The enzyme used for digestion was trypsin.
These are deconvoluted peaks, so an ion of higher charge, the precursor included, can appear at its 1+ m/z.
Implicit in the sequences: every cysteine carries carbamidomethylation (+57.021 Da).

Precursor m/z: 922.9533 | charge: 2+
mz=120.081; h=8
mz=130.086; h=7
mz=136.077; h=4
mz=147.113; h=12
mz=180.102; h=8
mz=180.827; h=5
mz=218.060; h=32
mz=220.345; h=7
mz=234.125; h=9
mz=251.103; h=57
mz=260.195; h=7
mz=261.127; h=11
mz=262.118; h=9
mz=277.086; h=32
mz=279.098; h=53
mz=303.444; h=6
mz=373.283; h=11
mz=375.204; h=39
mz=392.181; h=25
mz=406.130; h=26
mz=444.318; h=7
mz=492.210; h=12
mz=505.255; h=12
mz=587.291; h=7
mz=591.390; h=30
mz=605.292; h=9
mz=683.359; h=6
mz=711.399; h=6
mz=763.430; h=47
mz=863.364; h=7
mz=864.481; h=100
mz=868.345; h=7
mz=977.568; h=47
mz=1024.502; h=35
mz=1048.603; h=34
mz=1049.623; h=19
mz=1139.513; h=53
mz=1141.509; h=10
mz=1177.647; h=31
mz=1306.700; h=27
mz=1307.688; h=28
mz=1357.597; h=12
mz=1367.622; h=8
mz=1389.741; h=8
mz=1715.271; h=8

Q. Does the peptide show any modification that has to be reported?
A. Yes. Modification list: oxidation on M4.

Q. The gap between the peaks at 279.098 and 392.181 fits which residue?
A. Gap 113.083: leucine or isoleucine (L/I), residue mass 113.084.

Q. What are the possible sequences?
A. DYIM(+15.99)EEAITGDFALIK
Confidence: 0.99
Alternative assignments: none

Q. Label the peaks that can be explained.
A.
- y8, 864.481
- a2, 251.103
- b2, 279.098
- y9, 977.568
- y7, 763.430
- y10, 1048.603
- int. M(+15.99)E, 277.086
- y11, 1177.647
- y5, 591.390
- y12, 1306.700
- int. M(+15.99)EE, 406.130
- b3, 392.181
- y1, 147.113
- y3, 373.283
- int. IM(+15.99), 261.127
- immonium F, 120.081
- y1-NH3, 130.086
- b7, 868.345
- y4, 444.318
- y2, 260.195
- immonium Y, 136.077

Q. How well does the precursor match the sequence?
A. Calculated m/z: 922.9530; error: +0.4 ppm.

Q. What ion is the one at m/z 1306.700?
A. That peak, m/z 1306.700, is y12: the last 12 residues (EEAITGDFALIK), charge 1+.